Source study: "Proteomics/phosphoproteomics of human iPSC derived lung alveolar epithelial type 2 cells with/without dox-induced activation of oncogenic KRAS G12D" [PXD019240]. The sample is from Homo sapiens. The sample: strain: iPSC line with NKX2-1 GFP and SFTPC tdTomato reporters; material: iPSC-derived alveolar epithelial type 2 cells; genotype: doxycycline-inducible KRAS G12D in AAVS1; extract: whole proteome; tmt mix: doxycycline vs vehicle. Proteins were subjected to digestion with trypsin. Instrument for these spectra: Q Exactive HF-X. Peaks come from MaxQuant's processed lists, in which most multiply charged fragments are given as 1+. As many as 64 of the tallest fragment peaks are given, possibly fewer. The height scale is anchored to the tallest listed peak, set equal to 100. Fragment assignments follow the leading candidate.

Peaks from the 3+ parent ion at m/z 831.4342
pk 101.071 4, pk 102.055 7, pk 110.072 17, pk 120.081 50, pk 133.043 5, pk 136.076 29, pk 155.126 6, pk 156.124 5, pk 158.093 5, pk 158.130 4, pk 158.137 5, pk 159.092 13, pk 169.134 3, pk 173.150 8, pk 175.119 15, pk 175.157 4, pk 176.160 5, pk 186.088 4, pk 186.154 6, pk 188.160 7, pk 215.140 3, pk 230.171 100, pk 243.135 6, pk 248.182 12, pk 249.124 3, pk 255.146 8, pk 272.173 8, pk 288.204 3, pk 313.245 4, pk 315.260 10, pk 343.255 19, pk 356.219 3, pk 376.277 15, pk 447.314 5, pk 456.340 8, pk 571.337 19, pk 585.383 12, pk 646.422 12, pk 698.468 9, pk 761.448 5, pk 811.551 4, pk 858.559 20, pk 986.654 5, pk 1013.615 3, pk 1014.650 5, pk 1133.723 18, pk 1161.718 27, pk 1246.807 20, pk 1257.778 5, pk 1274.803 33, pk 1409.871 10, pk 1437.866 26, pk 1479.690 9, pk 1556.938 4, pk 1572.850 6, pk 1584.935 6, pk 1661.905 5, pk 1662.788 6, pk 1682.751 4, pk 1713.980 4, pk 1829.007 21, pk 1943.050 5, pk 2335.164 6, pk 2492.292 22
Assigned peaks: 102.055 (imm E), 133.043 (imm C(cam)), 159.092 (imm W), 230.171 (tag ion), 315.260 (a1), 343.255 (b1), 376.277 (y1), 456.340 (b2), 585.383 (b3), 646.422 (y3), 698.468 (b4), 761.448 (y4), 811.551 (b5), 1013.615 (b7), 1479.690 (y9), 2492.292 (prec)
Plausible peptides:
1) (+229.16)-LIEIISDC(+57.02)NWEEDRNK(+229.16) (99%)
Modifications: a TMT 6/10/11-plex tag on the N-terminus, carbamidomethylation on C8 and a TMT 6/10/11-plex tag on K16 | Precursor error: +1.0 ppm | Explained intensity: 34% | Cleavages seen: 9 of 15 | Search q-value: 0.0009 | Taxon: Homo sapiens | Observed mass: 2491.281 Da